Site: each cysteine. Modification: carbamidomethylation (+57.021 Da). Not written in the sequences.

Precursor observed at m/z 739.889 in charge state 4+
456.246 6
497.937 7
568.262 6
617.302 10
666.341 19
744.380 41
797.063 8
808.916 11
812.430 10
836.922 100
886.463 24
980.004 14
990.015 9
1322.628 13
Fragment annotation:
| m/z | ion |
|---|---|
| 812.430 | y7 |
| 666.341 | y11++ |
| 744.380 | y13++ +GV |
| 836.922 | y15++ +GQ |
| 886.463 | y16++ +V |
| 456.246 | b4 |
Top hit: LVDQLPSVFGEVGQGVSEFRPSPLENR 60%; else other 40%

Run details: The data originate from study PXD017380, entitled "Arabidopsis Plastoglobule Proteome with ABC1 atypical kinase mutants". Sample species: Arabidopsis thaliana. Sample conditions: strain: Col-0; time: 2.5 weeks growth; medium: soil, 16 hour photoperiod. Proteolytic enzyme: trypsin. Analysis was carried out on Q Exactive.